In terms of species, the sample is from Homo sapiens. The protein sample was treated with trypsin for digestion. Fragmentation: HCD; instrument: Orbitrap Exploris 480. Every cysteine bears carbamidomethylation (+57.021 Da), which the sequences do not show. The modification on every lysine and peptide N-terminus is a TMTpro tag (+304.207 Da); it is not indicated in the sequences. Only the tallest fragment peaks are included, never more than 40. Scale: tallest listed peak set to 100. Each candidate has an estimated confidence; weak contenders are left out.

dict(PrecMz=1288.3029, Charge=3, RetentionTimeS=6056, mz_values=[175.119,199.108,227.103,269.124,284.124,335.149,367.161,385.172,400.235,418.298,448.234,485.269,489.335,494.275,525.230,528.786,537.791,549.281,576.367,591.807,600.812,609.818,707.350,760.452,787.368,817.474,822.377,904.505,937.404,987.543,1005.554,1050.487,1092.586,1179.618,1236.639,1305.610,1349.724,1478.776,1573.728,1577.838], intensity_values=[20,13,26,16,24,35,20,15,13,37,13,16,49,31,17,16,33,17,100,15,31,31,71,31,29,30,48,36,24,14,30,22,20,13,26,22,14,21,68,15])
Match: LASPSGSTSSGLEVVAPEGTSAPGGGPGTLDDSATICR, 99%
PTMs: only the fixed ones
Calculated mass: 3861.8863 Da
From protein: Transcription intermediary factor 1-beta (TRIM28, Q13263)
Position in protein: 592-629
Observed mass: 3861.887 Da
Order not shown by the fragments: P4-S5, V15-A22, P23-G26, P27-T29, S33-A34
Labelled peaks: 175.119 is y1; 199.108 is int(PE-CO); 227.103 is int(PE); 269.124 is int(PGGG); 284.124 is int(PEG); 335.149 is y2; 385.172 is int(PEGT); 418.298 is b1; 448.234 is y3; 489.335 is b2; 549.281 is y4; 576.367 is b3; 707.350 is y6; 760.452 is b5; 787.368 is y16²⁺; 817.474 is b6; 822.377 is y7; 904.505 is b7; 937.404 is y8; 987.543 is b8-H2O; 1005.554 is b8; 1050.487 is y9; 1092.586 is b9; 1179.618 is b10; 1236.639 is b11; 1305.610 is y12; 1349.724 is b12; 1478.776 is b13; 1573.728 is y16; 1577.838 is b14